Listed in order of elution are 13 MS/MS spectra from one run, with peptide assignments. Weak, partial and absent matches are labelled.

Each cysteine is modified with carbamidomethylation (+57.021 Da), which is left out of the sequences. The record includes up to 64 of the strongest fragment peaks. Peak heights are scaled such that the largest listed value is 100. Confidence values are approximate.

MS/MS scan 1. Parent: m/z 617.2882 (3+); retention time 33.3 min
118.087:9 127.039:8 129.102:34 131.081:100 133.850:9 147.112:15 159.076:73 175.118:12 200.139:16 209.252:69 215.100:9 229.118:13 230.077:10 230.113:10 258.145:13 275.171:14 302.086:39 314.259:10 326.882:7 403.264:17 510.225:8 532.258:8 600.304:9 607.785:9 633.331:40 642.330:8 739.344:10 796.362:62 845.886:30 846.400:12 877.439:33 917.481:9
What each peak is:
147.112 y(1) +K
275.171 y(2) +Q
403.264 y(3) +K
796.362 y(13)^2
845.886 y(14)^2 +V
159.076 b(2) +SA
258.145 b(3) +V
129.102 y(1)-H2O
131.081 a(2)
215.100 internal-VD
230.077 internal-DN
Assignment: SAVDNEDSEQEELKQK at M+1 (confidence 0.90)
Calculated mass: 1847.8385 Da; Backbone bonds with an ion: 5 of 15; From protein: Protein GrpE (grpE, A0A3Q8CCC1); Residues whose order the peaks leave open: S1-A2, D4-L13

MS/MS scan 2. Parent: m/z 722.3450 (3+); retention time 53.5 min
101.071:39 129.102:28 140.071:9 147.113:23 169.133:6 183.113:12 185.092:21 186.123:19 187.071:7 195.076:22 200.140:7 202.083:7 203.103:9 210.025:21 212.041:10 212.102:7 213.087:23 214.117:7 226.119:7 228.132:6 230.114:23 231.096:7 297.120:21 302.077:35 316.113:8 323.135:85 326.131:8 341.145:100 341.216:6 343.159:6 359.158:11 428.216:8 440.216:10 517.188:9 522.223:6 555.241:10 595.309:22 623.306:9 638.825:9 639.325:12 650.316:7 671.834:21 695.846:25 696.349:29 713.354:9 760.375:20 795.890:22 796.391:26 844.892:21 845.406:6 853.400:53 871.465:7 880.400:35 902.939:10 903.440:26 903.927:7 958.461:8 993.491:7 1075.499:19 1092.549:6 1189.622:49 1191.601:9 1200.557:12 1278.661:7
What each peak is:
147.113 y(1) +K
522.223 y(4) +DME
650.316 y(5) +K
880.400 y(7) +TE
993.491 y(8) +I
1092.549 y(9) +V
1189.622 y(10) +P
595.309 y(10)^2
638.825 y(11)^2 +S
695.846 y(12)^2 +N
760.375 y(13)^2 +E
795.890 y(14)^2 +A
853.400 y(15)^2 +D
902.939 y(16)^2 +V
231.096 b(2) +ET
359.158 b(3) +Q
129.102 y(1)-H2O
844.892 y(15)-NH3^2
958.461 y(17)-NH3^2
213.087 b(2)-H2O
341.145 b(3)-H2O
440.216 b(4)-H2O
555.241 b(5)-H2O
203.103 a(2)
185.092 internal-SP
187.071 internal-DA
200.140 internal-QV-CO
202.083 internal-NS
212.102 internal-TQ-H2O
228.132 internal-QV
230.114 internal-TQ
316.113 internal-DAE
343.159 internal-QVD
101.071 Imm-Q
639.325 y(11)^2 isotope
696.349 y(12)^2 isotope
796.391 y(14)^2 isotope
903.440 y(16)^2 isotope
Assignment: ETQVDAENSPVITEKDMEK at M+2 (confidence 0.99)
Calculated mass: 2162.0049 Da; Backbone bonds with an ion: 14 of 18; From protein: ATP-dependent Clp protease ATP-binding subunit (BSQ49_08760, A0A3S6QQH0); Residues whose order the peaks leave open: E1-T2, T13-E14, D16-E18

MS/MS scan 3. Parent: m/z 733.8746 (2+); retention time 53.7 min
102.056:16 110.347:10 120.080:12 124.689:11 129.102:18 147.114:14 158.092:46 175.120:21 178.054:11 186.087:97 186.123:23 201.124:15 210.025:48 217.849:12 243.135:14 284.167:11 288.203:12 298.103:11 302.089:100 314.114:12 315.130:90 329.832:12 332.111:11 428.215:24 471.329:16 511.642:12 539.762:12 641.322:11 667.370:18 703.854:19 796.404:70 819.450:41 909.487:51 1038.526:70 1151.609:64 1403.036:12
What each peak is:
175.120 y(1) +R
288.203 y(2) +L
667.370 y(5) +NQH
796.404 y(6) +E
909.487 y(7) +I
1038.526 y(8) +E
1151.609 y(9) +L
186.087 b(2) +NA
315.130 b(3) +E
428.215 b(4) +L
298.103 b(3)-NH3
158.092 a(2)
243.135 internal-EL
102.056 Imm-E
Assignment: NAELEIENQHLR at M+1 (confidence 0.99)
Calculated mass: 1464.7321 Da; Backbone bonds with an ion: 8 of 11; Residues whose order the peaks leave open: N1-A2, N8-H10

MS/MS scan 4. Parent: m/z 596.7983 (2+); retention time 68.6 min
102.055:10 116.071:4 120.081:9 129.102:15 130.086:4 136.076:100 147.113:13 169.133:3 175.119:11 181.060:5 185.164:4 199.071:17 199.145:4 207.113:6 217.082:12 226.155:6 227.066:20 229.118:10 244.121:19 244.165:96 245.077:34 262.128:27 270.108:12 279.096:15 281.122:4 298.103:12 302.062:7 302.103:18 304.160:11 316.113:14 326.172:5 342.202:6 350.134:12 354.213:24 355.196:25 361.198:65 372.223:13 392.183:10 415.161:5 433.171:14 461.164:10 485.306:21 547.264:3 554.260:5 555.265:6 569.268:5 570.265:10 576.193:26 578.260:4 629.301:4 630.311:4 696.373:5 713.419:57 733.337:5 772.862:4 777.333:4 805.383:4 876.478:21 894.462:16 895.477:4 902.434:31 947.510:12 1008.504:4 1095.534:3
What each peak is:
147.113 y(1) +K
244.165 y(2) +P
372.223 y(3) +Q
485.306 y(4) +I
713.419 y(6) +DL
876.478 y(7) +Y
947.510 y(8) +A
245.077 b(2) +ED
316.113 b(3) +A
129.102 y(1)-H2O
130.086 y(1)-NH3
226.155 y(2)-H2O
354.213 y(3)-H2O
355.196 y(3)-NH3
227.066 b(2)-H2O
298.103 b(3)-H2O
461.164 b(4)-H2O
576.193 b(5)-H2O
102.055 a(1)
217.082 a(2)
229.118 internal-DL
279.096 internal-YD
342.202 internal-DLI
350.134 internal-DAY
392.183 internal-YDL
136.076 Imm-Y
Assignment: EDAYDLIQPK at M+1 (confidence 0.99)
Calculated mass: 1190.5819 Da; Backbone bonds with an ion: 7 of 9; From protein: Adenylosuccinate lyase (BSQ49_03460, A0A3S6QMZ9); Residues whose order the peaks leave open: E1-D2, D5-L6

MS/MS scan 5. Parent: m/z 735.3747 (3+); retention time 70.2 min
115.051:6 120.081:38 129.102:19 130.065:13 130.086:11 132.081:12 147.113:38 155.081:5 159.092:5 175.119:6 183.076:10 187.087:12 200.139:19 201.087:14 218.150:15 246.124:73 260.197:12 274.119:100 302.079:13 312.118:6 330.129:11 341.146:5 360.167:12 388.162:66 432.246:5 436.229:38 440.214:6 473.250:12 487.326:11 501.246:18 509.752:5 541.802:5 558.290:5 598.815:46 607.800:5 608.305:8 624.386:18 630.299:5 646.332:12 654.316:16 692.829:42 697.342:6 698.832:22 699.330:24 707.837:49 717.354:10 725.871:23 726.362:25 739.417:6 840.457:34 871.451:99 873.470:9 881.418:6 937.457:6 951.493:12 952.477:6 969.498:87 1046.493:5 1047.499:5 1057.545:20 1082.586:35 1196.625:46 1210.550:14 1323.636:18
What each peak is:
147.113 y(1) +K
218.150 y(2) +A
432.246 y(4) +VD
871.451 y(8)
436.229 y(8)^2
1057.545 y(10) +SV
201.087 b(2) +EA
330.129 b(3) +E
1046.493 b(11)
129.102 y(1)-H2O
130.086 y(1)-NH3
200.139 y(2)-H2O
183.076 b(2)-H2O
312.118 b(3)-H2O
881.418 b(10)-H2O
341.146 internal-PQD
440.214 internal-VPQD
120.081 Imm-F
1047.499 b(11) isotope
Assignment: EAEAGKQGAGFVSVPQDVVDAK at M+2 (confidence 0.90)
Calculated mass: 2201.0964 Da; Backbone bonds with an ion: 8 of 21; From protein: Acetolactate synthase large subunit (BSQ49_01410, A0A3Q8CL59); Residues whose order the peaks leave open: E1-A2, A4-F11, S13-V14, P15-V18, V19-D20

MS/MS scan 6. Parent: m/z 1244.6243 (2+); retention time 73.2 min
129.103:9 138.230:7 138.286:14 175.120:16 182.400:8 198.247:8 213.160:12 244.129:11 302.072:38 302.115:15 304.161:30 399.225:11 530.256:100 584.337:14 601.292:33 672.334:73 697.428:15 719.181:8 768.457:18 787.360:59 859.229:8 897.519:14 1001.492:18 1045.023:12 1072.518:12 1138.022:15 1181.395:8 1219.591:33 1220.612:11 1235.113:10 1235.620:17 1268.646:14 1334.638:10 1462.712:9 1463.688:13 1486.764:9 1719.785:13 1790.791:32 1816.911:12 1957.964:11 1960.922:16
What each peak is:
175.120 y(1) +R
304.161 y(2) +E
530.256 y(4) +PE
601.292 y(5) +A
672.334 y(6) +A
787.360 y(7) +D
1001.492 y(9) +TI
1072.518 y(10) +A
1219.591 y(11) +F
1334.638 y(12) +D
1719.785 y(15) +EQQ
1790.791 y(16) +A
1960.922 y(18) +GL
1045.023 y(19)^2 +K
213.160 b(2) +VL
399.225 b(4) +AD
584.337 b(6) +KG
697.428 b(7) +L
768.457 b(8) +A
897.519 b(9) +E
1268.646 b(12) +QQD
1486.764 b(14) +FA
1957.964 b(19)
1235.113 parent-H2O^2
1235.620 parent-NH3^2
244.129 internal-DK
Assignment: VLADKGLAEQQDFATIDAAPEER at M+1 (confidence 0.99)
Calculated mass: 2486.2289 Da; Backbone bonds with an ion: 17 of 22; From protein: Elongation factor Tu (tuf, A0A3S6QPR2); Residues whose order the peaks leave open: V1-L2, A3-D4, T15-I16, P20-E21

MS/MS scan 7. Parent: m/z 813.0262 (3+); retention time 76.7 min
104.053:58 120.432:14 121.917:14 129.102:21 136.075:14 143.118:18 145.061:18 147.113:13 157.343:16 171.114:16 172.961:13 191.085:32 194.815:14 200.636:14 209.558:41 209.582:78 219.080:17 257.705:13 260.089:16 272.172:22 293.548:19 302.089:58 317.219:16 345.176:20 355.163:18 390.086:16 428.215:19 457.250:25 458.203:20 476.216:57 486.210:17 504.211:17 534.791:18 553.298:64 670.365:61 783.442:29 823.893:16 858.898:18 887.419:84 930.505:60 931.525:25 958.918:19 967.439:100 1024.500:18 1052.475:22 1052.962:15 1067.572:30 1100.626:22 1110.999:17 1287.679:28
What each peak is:
272.172 y(2) +PR
457.250 y(4) +NA
670.365 y(6) +NV
783.442 y(7) +I
930.505 y(8) +F
1067.572 y(9) +H
1287.679 y(11) +GY
858.898 y(15)^2
887.419 y(16)^2 +G
967.439 y(17)^2 +C
1052.475 y(19)^2 +GI
219.080 b(2) +MS
504.211 b(5) +N(deam)GI
958.918 y(17)-NH3^2
486.210 b(5)-H2O
191.085 a(2)
476.216 a(5)
143.118 internal-GI-CO
171.114 internal-GI
260.089 internal-SN(deam)G
104.053 Imm-M
136.075 Imm-Y
Assignment: MSN(deam)GICGANEDGYHFINVNAPR (confidence 0.90)
Calculated mass: 2436.0587 Da; Mass error: -0.8 ppm; Backbone bonds with an ion: 12 of 21; From protein: Proline--tRNA ligase (proS, A0A3Q8C9P8); Residues whose order the peaks leave open: M1-S2, G4-I5, A8-D11, G12-Y13, N17-V18, N19-A20, P21-R22

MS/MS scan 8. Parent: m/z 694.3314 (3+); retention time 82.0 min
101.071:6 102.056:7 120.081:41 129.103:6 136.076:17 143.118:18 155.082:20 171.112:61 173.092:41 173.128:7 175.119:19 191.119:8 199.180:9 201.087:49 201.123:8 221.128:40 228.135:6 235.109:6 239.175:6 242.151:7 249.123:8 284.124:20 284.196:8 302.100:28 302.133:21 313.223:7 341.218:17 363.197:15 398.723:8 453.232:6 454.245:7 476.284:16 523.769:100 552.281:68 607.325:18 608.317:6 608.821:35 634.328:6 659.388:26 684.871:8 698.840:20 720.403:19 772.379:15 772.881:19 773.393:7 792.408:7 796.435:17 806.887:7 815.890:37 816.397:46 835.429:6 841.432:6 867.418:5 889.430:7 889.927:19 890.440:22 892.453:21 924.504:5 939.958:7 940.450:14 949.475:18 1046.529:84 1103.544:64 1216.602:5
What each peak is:
175.119 y(1) +R
659.388 y(7)
796.435 y(8) +H
398.723 y(8)^2
924.504 y(9) +Q
634.328 y(12)^2 +DLD
698.840 y(13)^2 +E
772.379 y(14)^2 +F
815.890 y(15)^2 +S
889.430 y(16)^2 +F
939.958 y(17)^2 +T
201.087 b(2) +AE
302.133 b(3) +T
454.245 y(9)-NH3^2
806.887 y(15)-H2O^2
284.124 b(3)-H2O
173.092 a(2)
242.151 internal-VAA
341.218 internal-VAAV
101.071 Imm-Q
102.056 Imm-E
120.081 Imm-F
772.881 y(14)^2 isotope
816.397 y(15)^2 isotope
889.927 y(16)^2 isotope
Assignment: AETFSFEDLDQHGSVAAVR at M+2 (confidence 0.99)
Calculated mass: 2077.9705 Da; Backbone bonds with an ion: 10 of 18; From protein: Ribosome-binding ATPase YchF (ychF, A0A3S6QR78); Residues whose order the peaks leave open: A1-E2, D8-D10, G13-V18

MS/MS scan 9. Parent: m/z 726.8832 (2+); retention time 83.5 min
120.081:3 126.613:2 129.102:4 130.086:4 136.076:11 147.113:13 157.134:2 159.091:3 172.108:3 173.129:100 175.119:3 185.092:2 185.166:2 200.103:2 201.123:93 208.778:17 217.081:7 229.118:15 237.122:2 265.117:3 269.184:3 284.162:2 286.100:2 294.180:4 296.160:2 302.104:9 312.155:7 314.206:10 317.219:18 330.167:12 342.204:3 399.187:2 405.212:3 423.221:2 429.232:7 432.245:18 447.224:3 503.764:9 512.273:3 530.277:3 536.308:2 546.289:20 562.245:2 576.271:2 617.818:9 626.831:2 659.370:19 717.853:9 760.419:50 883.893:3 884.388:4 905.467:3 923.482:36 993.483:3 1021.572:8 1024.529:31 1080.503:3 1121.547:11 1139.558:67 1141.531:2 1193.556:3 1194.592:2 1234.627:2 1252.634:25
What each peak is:
147.113 y(1) +K
317.219 y(3) +GI
432.245 y(4) +N(deam)
546.289 y(5) +N
659.370 y(6) +L
760.419 y(7) +T
923.482 y(8) +Y
1024.529 y(9) +T
1139.558 y(10) +D
1252.634 y(11) +I
626.831 y(11)^2
201.123 b(2) +SL
314.206 b(3) +I
429.232 b(4) +D
530.277 b(5) +T
1193.556 b(11)
129.102 y(1)-H2O
130.086 y(1)-NH3
905.467 y(8)-H2O
503.764 y(9)-H2O^2
1121.547 y(10)-H2O
1234.627 y(11)-H2O
617.818 y(11)-H2O^2
512.273 b(5)-H2O
173.129 a(2)
217.081 internal-DT
229.118 internal-ID
237.122 internal-TY-CO
265.117 internal-TY
312.155 internal-IDT-H2O
330.167 internal-IDT
342.204 internal-LID
136.076 Imm-Y
Assignment: SLIDTYTLNN(deam)GIK (confidence 0.99)
Calculated mass: 1451.7508 Da; Mass error: +0.7 ppm; Backbone bonds with an ion: 11 of 12; From protein: 2,5-diketo-D-gluconic acid reductase (BSQ49_11720, A0A3S6QRQ7); Residues whose order the peaks leave open: S1-L2

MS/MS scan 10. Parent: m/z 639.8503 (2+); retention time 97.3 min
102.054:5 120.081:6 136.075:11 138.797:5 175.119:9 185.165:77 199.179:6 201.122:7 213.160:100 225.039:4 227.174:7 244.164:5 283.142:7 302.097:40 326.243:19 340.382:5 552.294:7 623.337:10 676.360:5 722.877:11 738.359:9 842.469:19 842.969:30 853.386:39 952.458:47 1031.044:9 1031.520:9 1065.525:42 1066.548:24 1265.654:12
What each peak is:
175.119 y(1) +R
552.294 y(4) +VFM
623.337 y(5) +A
738.359 y(6) +D
853.386 y(7) +D
952.458 y(8) +V
1065.525 y(9) +I
213.160 b(2) +VL
326.243 b(3) +I
185.165 a(2)
199.179 internal-LI-CO
227.174 internal-LI
302.097 internal-DDA
120.081 Imm-F
Assignment: VLIVDDAVFMR at M+1 (confidence 0.99)
Calculated mass: 1276.6849 Da; Backbone bonds with an ion: 7 of 10; From protein: Two-component system chemotaxis family response regulator CheY (cheY, A0A0A7RHJ6); Residues whose order the peaks leave open: V1-L2, V8-M10

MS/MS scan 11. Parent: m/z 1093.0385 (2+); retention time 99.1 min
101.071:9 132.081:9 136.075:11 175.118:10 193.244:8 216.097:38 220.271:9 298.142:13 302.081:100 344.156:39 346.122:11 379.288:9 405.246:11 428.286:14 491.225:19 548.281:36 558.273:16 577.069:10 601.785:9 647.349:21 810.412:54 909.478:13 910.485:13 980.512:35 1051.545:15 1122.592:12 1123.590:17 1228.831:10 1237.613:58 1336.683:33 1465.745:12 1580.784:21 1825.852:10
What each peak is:
175.118 y(1) +R
548.281 y(5)
647.349 y(6) +V
810.412 y(7) +Y
909.478 y(8) +V
980.512 y(9) +A
1051.545 y(10) +A
1122.592 y(11) +A
1237.613 y(12) +D
1336.683 y(13) +V
216.097 b(2) +SQ
344.156 b(3) +Q
491.225 b(4) +F
101.071 Imm-Q
136.075 Imm-Y
910.485 y(8) isotope
1123.590 y(11) isotope
Assignment: SQQFLDQVDAAAVYVNASTR at M+2 (confidence 0.75); SQQFLDQ(deam)VDAAAVYVNASTR at M+1 (confidence 0.25)
The 1 Da shift has two readings: isotope or deamidation.
From protein: Gamma-glutamyl phosphate reductase (proA, A0A3S6QM17)

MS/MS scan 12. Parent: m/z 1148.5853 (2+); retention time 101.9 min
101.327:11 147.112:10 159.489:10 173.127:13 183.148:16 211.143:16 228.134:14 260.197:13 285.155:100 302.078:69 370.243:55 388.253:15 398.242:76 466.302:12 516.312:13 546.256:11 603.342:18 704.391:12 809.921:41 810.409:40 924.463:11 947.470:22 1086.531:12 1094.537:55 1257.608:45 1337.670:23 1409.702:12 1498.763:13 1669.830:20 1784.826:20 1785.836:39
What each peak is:
147.112 y(1) +K
260.197 y(2) +I
388.253 y(3) +Q
516.312 y(5) +GA
603.342 y(6) +S
704.391 y(7) +T
947.470 y(9) +DQ
1094.537 y(10) +F
1257.608 y(11) +Y
1498.763 y(13) +LQ
1669.830 y(15) +GN
1784.826 y(16) +D
285.155 b(3) +GLN
398.242 b(4) +L
370.243 y(3)-H2O
228.134 internal-LN
1785.836 y(16) isotope
Assignment: GLNLIDGNLQYFDQTSGAQIK at M+1 (confidence 0.98)
Calculated mass: 2294.1543 Da; Backbone bonds with an ion: 14 of 20; From protein: dextransucrase (BSQ49_11535, A0A3S6QRM1); Residues whose order the peaks leave open: G1-N3, G7-N8, L9-Q10, D13-Q14, G17-A18

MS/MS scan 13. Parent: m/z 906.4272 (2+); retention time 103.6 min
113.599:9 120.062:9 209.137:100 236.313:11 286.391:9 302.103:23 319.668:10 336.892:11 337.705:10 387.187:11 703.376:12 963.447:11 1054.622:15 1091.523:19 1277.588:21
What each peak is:
703.376 y(6)
963.447 y(8) +EM
1091.523 y(9) +Q
1277.588 y(10) +W
387.187 b(4)
Assignment: TGIDFWQEMSIEQAR at M+1 (confidence 0.90)
Calculated mass: 1809.8356 Da; Backbone bonds with an ion: 5 of 14; From protein: Lysine--tRNA ligase (lysS, A0A3Q8CDI8); Residues whose order the peaks leave open: T1-D4, E8-M9, S10-R15

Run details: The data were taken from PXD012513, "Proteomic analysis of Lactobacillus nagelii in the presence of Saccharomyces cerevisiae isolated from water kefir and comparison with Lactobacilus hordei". Conditions of this sample: organism: Liquorilactobacillus hordei; strain: TMW 1.1822; material: whole culture cells; treatment: none (single culture); time: 10 hour; medium: water kefir medium. Protease used: trypsin. Fragmentation: HCD; instrument: Q Exactive HF.